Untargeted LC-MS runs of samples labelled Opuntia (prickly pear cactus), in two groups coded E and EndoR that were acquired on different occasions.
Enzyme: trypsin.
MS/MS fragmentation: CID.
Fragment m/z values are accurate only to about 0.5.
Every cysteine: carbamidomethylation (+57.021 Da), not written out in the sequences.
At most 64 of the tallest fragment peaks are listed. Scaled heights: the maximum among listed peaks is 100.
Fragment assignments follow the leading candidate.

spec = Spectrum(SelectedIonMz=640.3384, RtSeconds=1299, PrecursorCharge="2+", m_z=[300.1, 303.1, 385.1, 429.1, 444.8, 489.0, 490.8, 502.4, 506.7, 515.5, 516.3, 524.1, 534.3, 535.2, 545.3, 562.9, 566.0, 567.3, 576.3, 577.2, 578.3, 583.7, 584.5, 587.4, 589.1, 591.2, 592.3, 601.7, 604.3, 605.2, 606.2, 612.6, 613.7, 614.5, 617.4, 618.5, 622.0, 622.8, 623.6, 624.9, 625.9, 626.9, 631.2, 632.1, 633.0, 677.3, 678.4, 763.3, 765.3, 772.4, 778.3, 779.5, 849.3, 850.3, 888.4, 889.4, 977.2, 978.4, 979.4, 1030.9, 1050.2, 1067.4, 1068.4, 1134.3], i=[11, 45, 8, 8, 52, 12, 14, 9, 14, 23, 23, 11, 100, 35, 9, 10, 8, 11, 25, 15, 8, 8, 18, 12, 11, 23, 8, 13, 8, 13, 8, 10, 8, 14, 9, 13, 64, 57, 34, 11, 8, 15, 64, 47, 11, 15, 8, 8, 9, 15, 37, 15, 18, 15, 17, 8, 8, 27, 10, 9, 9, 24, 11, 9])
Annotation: y2 +RK 303.1; y5 +SAD 576.3; y6 +T 677.3; y7 +T 778.3; y8 +A 849.3; y9(2+) +M 490.8; y10 +S 1067.4; y10(2+) 534.3; y11(2+) +V 583.7; b3 +LVS 300.1; b10 977.2; prec-H2O(2+) 631.2; y6 13C 678.4; y7 13C 779.5; y10 13C 1068.4
Assignment: LVSMATTSADRK - very strong
Modifications: none
Formula: C52H94N16O19S
Precursor mass error: +1.6 ppm
Intensity explained: 33%
Observed mass: 1278.662 Da